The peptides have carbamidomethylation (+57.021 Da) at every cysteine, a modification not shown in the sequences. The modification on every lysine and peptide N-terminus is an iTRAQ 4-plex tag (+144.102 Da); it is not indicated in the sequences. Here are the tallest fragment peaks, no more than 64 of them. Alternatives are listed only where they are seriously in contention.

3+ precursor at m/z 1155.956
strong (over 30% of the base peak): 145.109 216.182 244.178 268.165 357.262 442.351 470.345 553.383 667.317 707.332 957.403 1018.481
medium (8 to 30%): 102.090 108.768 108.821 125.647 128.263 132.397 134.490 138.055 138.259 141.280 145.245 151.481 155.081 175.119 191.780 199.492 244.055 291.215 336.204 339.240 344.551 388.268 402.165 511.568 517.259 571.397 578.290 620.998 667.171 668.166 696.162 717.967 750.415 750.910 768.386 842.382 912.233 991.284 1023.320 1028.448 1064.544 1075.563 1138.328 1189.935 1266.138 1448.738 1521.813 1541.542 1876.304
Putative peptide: VLLTPGLVSAQDVTPESDVLIRPVDETTNSR [0.90]
Elemental formula: C147[13C]3H253N40[15N]O52
Calculated monoisotopic mass: 3464.8484 Da
Backbone bonds with an ion: 10 of 30
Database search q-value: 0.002
From protein: Sperm equatorial segment protein 1 (Spesp1, Q9D5A0)
Position in protein: 75-105
Protein's organism: Mus musculus
Observed mass: 3464.846 Da
Peaks accounted for:
  145.109 intact tag
  175.119 y1
  216.182 a1
  244.178 b1
  268.165 int(PGL)
  357.262 b2
  402.165 int(SAQD)
  442.351 a3
  470.345 b3
  553.383 b4-H2O
  571.397 b4
  578.290 y5
  707.332 y6
  750.415 y13²⁺
  750.910 y13²⁺+i
  1018.481 y9
  1064.544 y19²⁺

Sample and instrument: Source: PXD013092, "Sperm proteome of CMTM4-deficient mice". The sample is from Mus musculus. Digest: trypsin. What were the spectra measured on? Q Exactive.